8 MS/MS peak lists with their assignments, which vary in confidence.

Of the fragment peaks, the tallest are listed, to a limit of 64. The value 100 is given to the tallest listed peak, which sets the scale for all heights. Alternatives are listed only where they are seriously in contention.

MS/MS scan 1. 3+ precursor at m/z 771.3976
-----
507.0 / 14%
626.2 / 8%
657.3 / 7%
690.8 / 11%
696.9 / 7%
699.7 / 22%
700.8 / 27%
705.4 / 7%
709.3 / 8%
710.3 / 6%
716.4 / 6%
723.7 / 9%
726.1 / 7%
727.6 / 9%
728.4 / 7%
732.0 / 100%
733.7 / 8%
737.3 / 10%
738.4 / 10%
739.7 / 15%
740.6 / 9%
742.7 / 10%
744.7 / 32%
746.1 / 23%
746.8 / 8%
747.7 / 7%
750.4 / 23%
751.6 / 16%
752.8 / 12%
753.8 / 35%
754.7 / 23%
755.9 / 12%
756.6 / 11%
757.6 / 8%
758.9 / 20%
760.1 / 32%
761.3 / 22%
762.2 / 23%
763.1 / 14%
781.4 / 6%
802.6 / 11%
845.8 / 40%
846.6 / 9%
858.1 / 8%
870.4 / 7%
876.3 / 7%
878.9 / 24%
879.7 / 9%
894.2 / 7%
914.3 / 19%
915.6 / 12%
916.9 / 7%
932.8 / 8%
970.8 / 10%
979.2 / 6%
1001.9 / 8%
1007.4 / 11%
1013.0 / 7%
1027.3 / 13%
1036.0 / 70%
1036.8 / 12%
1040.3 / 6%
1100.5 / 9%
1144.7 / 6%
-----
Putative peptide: LEGGEAGEATEQKPPSLSITAAR - 70%
Ion assignments:
-----
507.0 / 14% y10 2+
626.2 / 8% unknown
657.3 / 7% unknown
690.8 / 11% unknown
696.9 / 7% unknown
699.7 / 22% y13 2+ or b14 2+
700.8 / 27% unknown
705.4 / 7% unknown
709.3 / 8% unknown
710.3 / 6% unknown
716.4 / 6% unknown
723.7 / 9% unknown
726.1 / 7% unknown
727.6 / 9% unknown
728.4 / 7% unknown
732.0 / 100% unknown
733.7 / 8% unknown
737.3 / 10% unknown
738.4 / 10% unknown
739.7 / 15% unknown
740.6 / 9% unknown
742.7 / 10% unknown
744.7 / 32% unknown
746.1 / 23% unknown
746.8 / 8% unknown
747.7 / 7% unknown
750.4 / 23% y14 2+
751.6 / 16% unknown
752.8 / 12% unknown
753.8 / 35% unknown
754.7 / 23% unknown
755.9 / 12% unknown
756.6 / 11% unknown
757.6 / 8% unknown
758.9 / 20% unknown
760.1 / 32% unknown
761.3 / 22% unknown
762.2 / 23% unknown
763.1 / 14% unknown
781.4 / 6% unknown
802.6 / 11% unknown
845.8 / 40% unknown
846.6 / 9% unknown
858.1 / 8% unknown
870.4 / 7% unknown
876.3 / 7% unknown
878.9 / 24% y17 2+
879.7 / 9% unknown
894.2 / 7% unknown
914.3 / 19% y18 2+
915.6 / 12% unknown
916.9 / 7% unknown
932.8 / 8% unknown
970.8 / 10% unknown
979.2 / 6% unknown
1001.9 / 8% unknown
1007.4 / 11% y20 2+
1013.0 / 7% unknown
1027.3 / 13% unknown
1036.0 / 70% y21 2+
1036.8 / 12% unknown
1040.3 / 6% unknown
1100.5 / 9% y22 2+
1144.7 / 6% unknown
-----

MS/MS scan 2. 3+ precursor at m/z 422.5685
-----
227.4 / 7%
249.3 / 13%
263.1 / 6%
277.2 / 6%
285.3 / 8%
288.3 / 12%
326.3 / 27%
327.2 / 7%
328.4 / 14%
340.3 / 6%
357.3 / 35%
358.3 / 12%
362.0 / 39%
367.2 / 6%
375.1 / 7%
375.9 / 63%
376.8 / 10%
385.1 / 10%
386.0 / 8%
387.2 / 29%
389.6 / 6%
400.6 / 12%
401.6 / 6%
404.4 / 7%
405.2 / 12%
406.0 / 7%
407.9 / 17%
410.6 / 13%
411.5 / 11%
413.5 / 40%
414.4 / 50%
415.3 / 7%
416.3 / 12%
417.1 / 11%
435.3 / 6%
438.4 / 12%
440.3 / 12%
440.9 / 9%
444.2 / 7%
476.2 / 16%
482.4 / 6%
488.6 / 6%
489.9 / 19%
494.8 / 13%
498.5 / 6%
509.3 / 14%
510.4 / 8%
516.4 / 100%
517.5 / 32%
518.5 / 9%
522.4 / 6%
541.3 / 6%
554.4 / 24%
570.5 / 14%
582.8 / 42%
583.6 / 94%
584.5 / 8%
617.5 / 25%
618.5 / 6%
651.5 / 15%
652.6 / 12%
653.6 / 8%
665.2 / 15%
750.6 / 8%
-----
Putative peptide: DKYFPVEVLR - 98%
Modified residues: none
Theoretical neutral mass: 1264.6816 Da
Ion assignments:
-----
227.4 / 7% unknown
249.3 / 13% unknown
263.1 / 6% unknown
277.2 / 6% unknown
285.3 / 8% unknown
288.3 / 12% y2
326.3 / 27% b5 2+
327.2 / 7% unknown
328.4 / 14% unknown
340.3 / 6% unknown
357.3 / 35% unknown
358.3 / 12% unknown
362.0 / 39% unknown
367.2 / 6% unknown
375.1 / 7% unknown
375.9 / 63% b6 2+
376.8 / 10% unknown
385.1 / 10% unknown
386.0 / 8% unknown
387.2 / 29% y3
389.6 / 6% unknown
400.6 / 12% unknown
401.6 / 6% unknown
404.4 / 7% unknown
405.2 / 12% unknown
406.0 / 7% unknown
407.9 / 17% unknown
410.6 / 13% unknown
411.5 / 11% unknown
413.5 / 40% unknown
414.4 / 50% unknown
415.3 / 7% unknown
416.3 / 12% unknown
417.1 / 11% unknown
435.3 / 6% unknown
438.4 / 12% unknown
440.3 / 12% b7 2+
440.9 / 9% unknown
444.2 / 7% unknown
476.2 / 16% unknown
482.4 / 6% unknown
488.6 / 6% unknown
489.9 / 19% b8 2+
494.8 / 13% unknown
498.5 / 6% y4-H2O
509.3 / 14% unknown
510.4 / 8% unknown
516.4 / 100% y4
517.5 / 32% y4 isotope
518.5 / 9% unknown
522.4 / 6% unknown
541.3 / 6% unknown
554.4 / 24% b4
570.5 / 14% unknown
582.8 / 42% unknown
583.6 / 94% unknown
584.5 / 8% unknown
617.5 / 25% unknown
618.5 / 6% unknown
651.5 / 15% b5
652.6 / 12% unknown
653.6 / 8% unknown
665.2 / 15% unknown
750.6 / 8% b6
-----

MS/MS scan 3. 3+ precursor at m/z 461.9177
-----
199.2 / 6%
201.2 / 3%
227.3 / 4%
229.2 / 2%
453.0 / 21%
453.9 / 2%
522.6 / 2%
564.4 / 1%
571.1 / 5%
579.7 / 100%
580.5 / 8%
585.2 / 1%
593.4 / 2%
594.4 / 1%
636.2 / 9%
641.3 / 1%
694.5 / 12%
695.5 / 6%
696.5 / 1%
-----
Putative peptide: LINENHVEFLR - 90%
Modified residues: none
Theoretical neutral mass: 1382.7306 Da
Ion assignments:
-----
199.2 / 6% a2
201.2 / 3% unknown
227.3 / 4% b2
229.2 / 2% unknown
453.0 / 21% unknown
453.9 / 2% unknown
522.6 / 2% y8 2+
564.4 / 1% y4
571.1 / 5% unknown
579.7 / 100% y9 2+
580.5 / 8% unknown
585.2 / 1% unknown
593.4 / 2% unknown
594.4 / 1% unknown
636.2 / 9% y10 2+
641.3 / 1% unknown
694.5 / 12% unknown
695.5 / 6% unknown
696.5 / 1% unknown
-----

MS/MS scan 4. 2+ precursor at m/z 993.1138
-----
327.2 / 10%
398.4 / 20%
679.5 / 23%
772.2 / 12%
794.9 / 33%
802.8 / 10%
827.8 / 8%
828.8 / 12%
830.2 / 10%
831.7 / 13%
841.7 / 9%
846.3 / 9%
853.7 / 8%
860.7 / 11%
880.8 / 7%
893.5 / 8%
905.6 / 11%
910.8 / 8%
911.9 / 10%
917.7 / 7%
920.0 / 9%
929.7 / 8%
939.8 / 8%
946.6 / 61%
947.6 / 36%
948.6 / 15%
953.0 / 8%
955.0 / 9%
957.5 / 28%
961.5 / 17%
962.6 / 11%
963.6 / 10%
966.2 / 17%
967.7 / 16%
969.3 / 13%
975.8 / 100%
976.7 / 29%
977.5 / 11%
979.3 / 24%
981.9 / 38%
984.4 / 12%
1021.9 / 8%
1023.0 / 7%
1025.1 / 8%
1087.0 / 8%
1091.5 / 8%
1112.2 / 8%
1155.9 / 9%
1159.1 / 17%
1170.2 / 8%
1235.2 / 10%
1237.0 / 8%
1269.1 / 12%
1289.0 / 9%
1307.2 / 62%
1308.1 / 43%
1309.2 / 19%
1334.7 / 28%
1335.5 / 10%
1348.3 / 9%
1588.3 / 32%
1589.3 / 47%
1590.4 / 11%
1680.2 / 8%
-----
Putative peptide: (+42.01)-AAAAAPAIPVLVAGGVAALVLK - 45%; LPLEWLVQLVPRLRPR - 5%
Ion assignments (first sequence):
-----
327.2 / 10% b4
398.4 / 20% b5
679.5 / 23% b8
772.2 / 12% unknown
794.9 / 33% y17 2+
802.8 / 10% unknown
827.8 / 8% y9
828.8 / 12% unknown
830.2 / 10% y18 2+
831.7 / 13% unknown
841.7 / 9% unknown
846.3 / 9% unknown
853.7 / 8% unknown
860.7 / 11% unknown
880.8 / 7% y10-H2O
893.5 / 8% unknown
905.6 / 11% unknown
910.8 / 8% unknown
911.9 / 10% unknown
917.7 / 7% unknown
920.0 / 9% unknown
929.7 / 8% unknown
939.8 / 8% unknown
946.6 / 61% unknown
947.6 / 36% unknown
948.6 / 15% unknown
953.0 / 8% unknown
955.0 / 9% unknown
957.5 / 28% unknown
961.5 / 17% unknown
962.6 / 11% unknown
963.6 / 10% unknown
966.2 / 17% unknown
967.7 / 16% unknown
969.3 / 13% unknown
975.8 / 100% unknown
976.7 / 29% unknown
977.5 / 11% unknown
979.3 / 24% unknown
981.9 / 38% unknown
984.4 / 12% precursor-H2O 2+
1021.9 / 8% unknown
1023.0 / 7% unknown
1025.1 / 8% unknown
1087.0 / 8% unknown
1091.5 / 8% unknown
1112.2 / 8% unknown
1155.9 / 9% unknown
1159.1 / 17% b13
1170.2 / 8% unknown
1235.2 / 10% unknown
1237.0 / 8% unknown
1269.1 / 12% unknown
1289.0 / 9% unknown
1307.2 / 62% y14
1308.1 / 43% y14 isotope
1309.2 / 19% unknown
1334.7 / 28% unknown
1335.5 / 10% unknown
1348.3 / 9% unknown
1588.3 / 32% y17
1589.3 / 47% unknown
1590.4 / 11% unknown
1680.2 / 8% unknown
-----

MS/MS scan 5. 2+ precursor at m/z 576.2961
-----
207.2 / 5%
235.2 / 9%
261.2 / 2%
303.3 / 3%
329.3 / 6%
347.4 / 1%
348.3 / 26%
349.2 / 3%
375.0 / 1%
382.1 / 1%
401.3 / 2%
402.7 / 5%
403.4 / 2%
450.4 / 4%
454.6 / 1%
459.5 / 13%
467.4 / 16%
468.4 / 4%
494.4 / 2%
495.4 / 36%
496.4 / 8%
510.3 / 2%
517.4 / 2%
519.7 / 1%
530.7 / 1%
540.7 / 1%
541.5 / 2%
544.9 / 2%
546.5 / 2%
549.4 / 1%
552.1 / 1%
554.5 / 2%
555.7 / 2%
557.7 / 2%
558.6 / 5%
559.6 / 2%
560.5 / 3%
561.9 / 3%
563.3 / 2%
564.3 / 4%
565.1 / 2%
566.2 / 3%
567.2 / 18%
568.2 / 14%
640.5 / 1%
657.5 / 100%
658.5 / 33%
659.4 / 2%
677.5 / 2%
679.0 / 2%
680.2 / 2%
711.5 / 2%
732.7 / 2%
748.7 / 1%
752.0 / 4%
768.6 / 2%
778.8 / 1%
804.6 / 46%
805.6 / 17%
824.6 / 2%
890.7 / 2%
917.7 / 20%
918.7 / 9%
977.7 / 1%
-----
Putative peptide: AYLFPENAAR - 99%
Modified residues: none
Theoretical neutral mass: 1150.5771 Da
Ion assignments:
-----
207.2 / 5% a2
235.2 / 9% b2
261.2 / 2% unknown
303.3 / 3% unknown
329.3 / 6% y6 2+
347.4 / 1% unknown
348.3 / 26% b3
349.2 / 3% unknown
375.0 / 1% unknown
382.1 / 1% unknown
401.3 / 2% unknown
402.7 / 5% unknown
403.4 / 2% unknown
450.4 / 4% y8-H2O 2+
454.6 / 1% unknown
459.5 / 13% y8 2+
467.4 / 16% a4
468.4 / 4% unknown
494.4 / 2% unknown
495.4 / 36% b4
496.4 / 8% b4 isotope
510.3 / 2% unknown
517.4 / 2% unknown
519.7 / 1% unknown
530.7 / 1% unknown
540.7 / 1% unknown
541.5 / 2% unknown
544.9 / 2% unknown
546.5 / 2% unknown
549.4 / 1% unknown
552.1 / 1% unknown
554.5 / 2% unknown
555.7 / 2% unknown
557.7 / 2% unknown
558.6 / 5% unknown
559.6 / 2% unknown
560.5 / 3% y5
561.9 / 3% unknown
563.3 / 2% unknown
564.3 / 4% unknown
565.1 / 2% unknown
566.2 / 3% unknown
567.2 / 18% precursor-H2O 2+
568.2 / 14% unknown
640.5 / 1% unknown
657.5 / 100% y6
658.5 / 33% y6 isotope
659.4 / 2% unknown
677.5 / 2% unknown
679.0 / 2% unknown
680.2 / 2% unknown
711.5 / 2% unknown
732.7 / 2% unknown
748.7 / 1% unknown
752.0 / 4% unknown
768.6 / 2% unknown
778.8 / 1% unknown
804.6 / 46% y7
805.6 / 17% y7 isotope
824.6 / 2% unknown
890.7 / 2% unknown
917.7 / 20% y8
918.7 / 9% y8 isotope
977.7 / 1% unknown
-----

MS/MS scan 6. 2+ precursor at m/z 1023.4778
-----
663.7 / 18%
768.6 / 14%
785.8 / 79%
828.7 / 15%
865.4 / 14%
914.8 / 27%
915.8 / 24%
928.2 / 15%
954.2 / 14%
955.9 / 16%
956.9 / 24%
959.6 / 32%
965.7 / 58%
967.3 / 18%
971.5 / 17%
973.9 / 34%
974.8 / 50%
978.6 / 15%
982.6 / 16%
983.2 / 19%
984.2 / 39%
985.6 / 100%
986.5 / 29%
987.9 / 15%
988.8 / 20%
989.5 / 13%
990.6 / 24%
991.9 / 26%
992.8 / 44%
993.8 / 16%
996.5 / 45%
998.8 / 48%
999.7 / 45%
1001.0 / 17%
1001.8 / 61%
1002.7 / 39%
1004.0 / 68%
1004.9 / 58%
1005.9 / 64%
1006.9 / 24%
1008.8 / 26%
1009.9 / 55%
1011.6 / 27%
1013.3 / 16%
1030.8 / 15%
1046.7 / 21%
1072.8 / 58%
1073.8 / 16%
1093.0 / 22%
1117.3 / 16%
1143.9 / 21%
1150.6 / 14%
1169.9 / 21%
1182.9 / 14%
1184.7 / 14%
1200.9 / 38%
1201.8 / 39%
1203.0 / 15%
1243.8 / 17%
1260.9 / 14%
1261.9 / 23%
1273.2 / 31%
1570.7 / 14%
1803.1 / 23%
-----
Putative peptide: TQTAEEDAGASAEPETLTPK - 90%
Modified residues: none
Theoretical neutral mass: 2044.9437 Da
Taxon: Selaginella moellendorffii
Ion assignments:
-----
663.7 / 18% unknown
768.6 / 14% y7-NH3
785.8 / 79% y7
828.7 / 15% b8-H2O
865.4 / 14% unknown
914.8 / 27% y8
915.8 / 24% unknown
928.2 / 15% unknown
954.2 / 14% unknown
955.9 / 16% unknown
956.9 / 24% unknown
959.6 / 32% unknown
965.7 / 58% unknown
967.3 / 18% unknown
971.5 / 17% unknown
973.9 / 34% unknown
974.8 / 50% b10
978.6 / 15% unknown
982.6 / 16% unknown
983.2 / 19% unknown
984.2 / 39% unknown
985.6 / 100% y9
986.5 / 29% y9 isotope
987.9 / 15% unknown
988.8 / 20% unknown
989.5 / 13% unknown
990.6 / 24% unknown
991.9 / 26% unknown
992.8 / 44% unknown
993.8 / 16% unknown
996.5 / 45% unknown
998.8 / 48% unknown
999.7 / 45% unknown
1001.0 / 17% unknown
1001.8 / 61% unknown
1002.7 / 39% unknown
1004.0 / 68% unknown
1004.9 / 58% unknown
1005.9 / 64% unknown
1006.9 / 24% unknown
1008.8 / 26% unknown
1009.9 / 55% unknown
1011.6 / 27% unknown
1013.3 / 16% unknown
1030.8 / 15% unknown
1046.7 / 21% unknown
1072.8 / 58% y10
1073.8 / 16% y10 isotope
1093.0 / 22% unknown
1117.3 / 16% unknown
1143.9 / 21% y11
1150.6 / 14% unknown
1169.9 / 21% unknown
1182.9 / 14% y12-H2O
1184.7 / 14% unknown
1200.9 / 38% y12
1201.8 / 39% unknown
1203.0 / 15% unknown
1243.8 / 17% b13-H2O
1260.9 / 14% unknown
1261.9 / 23% b13
1273.2 / 31% unknown
1570.7 / 14% unknown
1803.1 / 23% b18
-----

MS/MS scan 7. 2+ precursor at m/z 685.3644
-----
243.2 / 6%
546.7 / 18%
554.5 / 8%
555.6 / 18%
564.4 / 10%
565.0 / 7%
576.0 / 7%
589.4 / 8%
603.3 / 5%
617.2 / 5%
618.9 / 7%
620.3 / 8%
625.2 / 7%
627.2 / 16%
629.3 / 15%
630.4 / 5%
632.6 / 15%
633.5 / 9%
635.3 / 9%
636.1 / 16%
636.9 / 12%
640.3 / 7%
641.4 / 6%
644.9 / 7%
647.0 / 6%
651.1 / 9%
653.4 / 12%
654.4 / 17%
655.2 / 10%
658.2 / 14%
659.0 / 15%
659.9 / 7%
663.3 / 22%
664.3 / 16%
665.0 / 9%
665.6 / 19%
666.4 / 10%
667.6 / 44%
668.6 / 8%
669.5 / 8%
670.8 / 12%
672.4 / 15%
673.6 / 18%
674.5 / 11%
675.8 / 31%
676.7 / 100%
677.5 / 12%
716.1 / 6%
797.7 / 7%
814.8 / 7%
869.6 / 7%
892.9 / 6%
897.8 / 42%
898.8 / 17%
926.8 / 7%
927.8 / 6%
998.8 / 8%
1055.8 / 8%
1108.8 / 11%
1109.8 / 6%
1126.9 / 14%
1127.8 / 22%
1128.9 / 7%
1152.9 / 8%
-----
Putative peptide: LEETPKVEEAPK - 99%
Modified residues: none
Theoretical neutral mass: 1368.7137 Da
Ion assignments:
-----
243.2 / 6% b2
546.7 / 18% unknown
554.5 / 8% unknown
555.6 / 18% unknown
564.4 / 10% unknown
565.0 / 7% unknown
576.0 / 7% unknown
589.4 / 8% unknown
603.3 / 5% unknown
617.2 / 5% unknown
618.9 / 7% unknown
620.3 / 8% unknown
625.2 / 7% unknown
627.2 / 16% unknown
629.3 / 15% y11 2+
630.4 / 5% unknown
632.6 / 15% unknown
633.5 / 9% unknown
635.3 / 9% unknown
636.1 / 16% unknown
636.9 / 12% unknown
640.3 / 7% unknown
641.4 / 6% unknown
644.9 / 7% unknown
647.0 / 6% unknown
651.1 / 9% unknown
653.4 / 12% unknown
654.4 / 17% unknown
655.2 / 10% unknown
658.2 / 14% unknown
659.0 / 15% unknown
659.9 / 7% unknown
663.3 / 22% unknown
664.3 / 16% unknown
665.0 / 9% unknown
665.6 / 19% unknown
666.4 / 10% unknown
667.6 / 44% unknown
668.6 / 8% unknown
669.5 / 8% unknown
670.8 / 12% unknown
672.4 / 15% y6
673.6 / 18% unknown
674.5 / 11% unknown
675.8 / 31% unknown
676.7 / 100% precursor-H2O 2+
677.5 / 12% unknown
716.1 / 6% unknown
797.7 / 7% b7
814.8 / 7% unknown
869.6 / 7% unknown
892.9 / 6% unknown
897.8 / 42% y8
898.8 / 17% y8 isotope
926.8 / 7% b8
927.8 / 6% unknown
998.8 / 8% y9
1055.8 / 8% b9
1108.8 / 11% b10-H2O
1109.8 / 6% unknown
1126.9 / 14% b10
1127.8 / 22% y10
1128.9 / 7% y10 isotope
1152.9 / 8% unknown
-----

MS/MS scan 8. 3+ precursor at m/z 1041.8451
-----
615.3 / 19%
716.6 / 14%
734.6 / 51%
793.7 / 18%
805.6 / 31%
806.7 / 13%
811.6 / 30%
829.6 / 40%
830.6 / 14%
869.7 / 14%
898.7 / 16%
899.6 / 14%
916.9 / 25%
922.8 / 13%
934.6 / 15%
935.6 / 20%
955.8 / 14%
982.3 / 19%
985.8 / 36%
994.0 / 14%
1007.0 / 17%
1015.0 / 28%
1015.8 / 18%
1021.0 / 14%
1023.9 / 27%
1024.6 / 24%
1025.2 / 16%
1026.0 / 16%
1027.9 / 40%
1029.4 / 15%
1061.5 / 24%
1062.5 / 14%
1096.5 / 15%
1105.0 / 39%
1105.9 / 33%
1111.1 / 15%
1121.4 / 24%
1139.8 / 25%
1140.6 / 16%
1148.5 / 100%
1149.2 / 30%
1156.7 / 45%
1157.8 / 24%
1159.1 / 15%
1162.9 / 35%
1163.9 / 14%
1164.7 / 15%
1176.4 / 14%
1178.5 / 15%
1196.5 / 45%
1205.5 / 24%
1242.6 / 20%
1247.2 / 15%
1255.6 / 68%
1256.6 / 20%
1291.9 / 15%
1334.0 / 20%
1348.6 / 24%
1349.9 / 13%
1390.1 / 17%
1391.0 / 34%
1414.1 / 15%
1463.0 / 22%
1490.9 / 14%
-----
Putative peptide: VTEEGVTISSPFAIETNWDLEAFQNPTK - 90%
Modified residues: none
Theoretical neutral mass: 3122.5084 Da
Taxon: Selaginella moellendorffii
Ion assignments:
-----
615.3 / 19% b6
716.6 / 14% unknown
734.6 / 51% y6
793.7 / 18% unknown
805.6 / 31% y7
806.7 / 13% y7 isotope
811.6 / 30% b8-H2O
829.6 / 40% b8
830.6 / 14% b8 isotope
869.7 / 14% unknown
898.7 / 16% b9-H2O
899.6 / 14% unknown
916.9 / 25% unknown
922.8 / 13% unknown
934.6 / 15% y8
935.6 / 20% unknown
955.8 / 14% unknown
982.3 / 19% unknown
985.8 / 36% unknown
994.0 / 14% unknown
1007.0 / 17% unknown
1015.0 / 28% unknown
1015.8 / 18% unknown
1021.0 / 14% unknown
1023.9 / 27% unknown
1024.6 / 24% unknown
1025.2 / 16% unknown
1026.0 / 16% unknown
1027.9 / 40% unknown
1029.4 / 15% unknown
1061.5 / 24% y18 2+
1062.5 / 14% unknown
1096.5 / 15% unknown
1105.0 / 39% y19 2+
1105.9 / 33% unknown
1111.1 / 15% unknown
1121.4 / 24% unknown
1139.8 / 25% unknown
1140.6 / 16% unknown
1148.5 / 100% y20 2+
1149.2 / 30% unknown
1156.7 / 45% unknown
1157.8 / 24% unknown
1159.1 / 15% unknown
1162.9 / 35% y10
1163.9 / 14% y10 isotope
1164.7 / 15% unknown
1176.4 / 14% unknown
1178.5 / 15% unknown
1196.5 / 45% unknown
1205.5 / 24% unknown
1242.6 / 20% unknown
1247.2 / 15% unknown
1255.6 / 68% y22 2+
1256.6 / 20% unknown
1291.9 / 15% unknown
1334.0 / 20% unknown
1348.6 / 24% unknown
1349.9 / 13% unknown
1390.1 / 17% unknown
1391.0 / 34% unknown
1414.1 / 15% unknown
1463.0 / 22% y12
1490.9 / 14% unknown
-----

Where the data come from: Source species: Selaginella moellendorffii. Proteins were digested with trypsin. For these measurements the instrument was Orbitrap Fusion Lumos. Fragment masses are of low resolution, good to about 0.5 m/z.